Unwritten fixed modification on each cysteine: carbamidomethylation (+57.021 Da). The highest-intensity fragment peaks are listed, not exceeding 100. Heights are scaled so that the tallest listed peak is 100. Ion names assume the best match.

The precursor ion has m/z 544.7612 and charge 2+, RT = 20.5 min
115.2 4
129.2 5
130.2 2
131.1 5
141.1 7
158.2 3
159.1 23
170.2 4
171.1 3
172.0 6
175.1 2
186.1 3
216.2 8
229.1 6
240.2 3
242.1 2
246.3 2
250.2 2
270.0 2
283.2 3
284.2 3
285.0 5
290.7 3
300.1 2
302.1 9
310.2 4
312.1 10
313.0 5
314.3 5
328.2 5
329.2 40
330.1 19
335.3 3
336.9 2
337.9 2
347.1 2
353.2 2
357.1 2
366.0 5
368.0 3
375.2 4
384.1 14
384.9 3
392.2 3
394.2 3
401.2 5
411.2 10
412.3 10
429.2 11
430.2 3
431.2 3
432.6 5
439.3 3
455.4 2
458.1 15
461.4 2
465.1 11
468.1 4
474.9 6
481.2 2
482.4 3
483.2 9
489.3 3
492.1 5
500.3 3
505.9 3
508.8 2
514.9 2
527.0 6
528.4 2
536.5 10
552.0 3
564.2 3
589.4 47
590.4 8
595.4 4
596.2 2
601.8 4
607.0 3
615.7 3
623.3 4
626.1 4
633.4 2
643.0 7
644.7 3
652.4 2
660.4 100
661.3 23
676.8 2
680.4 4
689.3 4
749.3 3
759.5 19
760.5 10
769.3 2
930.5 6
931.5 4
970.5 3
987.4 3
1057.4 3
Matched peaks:
175.1	y1
329.2	y3
458.1	y4
589.4	y5
660.4	y6
759.5	y7
930.5	y9
987.4	y10
159.1	b2
216.2	b3
429.2	b5
500.3	b6
970.5	y10-NH3
141.1	b2-H2O
411.2	b5-H2O
412.3	b5-NH3
482.4	b6-H2O
483.2	b6-NH3
131.1	a2
302.1	a4
312.1	b4-H2O or y3-NH3
430.2	b5 M+1
590.4	y5 M+1
661.3	y6 M+1
931.5	y9 M+1
Best candidate: TGGNVAMEPGR
Confidence in the match: 99%
PTMs: none; Calculated monoisotopic mass: 1087.5080 Da; Error: -0.2 ppm; Explained intensity: 56%; Cleavages seen: 9 of 10; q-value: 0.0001; Measured neutral mass: 1087.508 Da; Residues the ladder does not order: P9-G10

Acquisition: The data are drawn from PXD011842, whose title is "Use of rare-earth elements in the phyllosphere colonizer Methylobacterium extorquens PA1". Sampled organism(s): Methylorubrum extorquens PA1. Protease: trypsin. How were the spectra acquired? On Orbitrap Fusion, using HCD. MS2 resolution: low (0.5 m/z tolerance).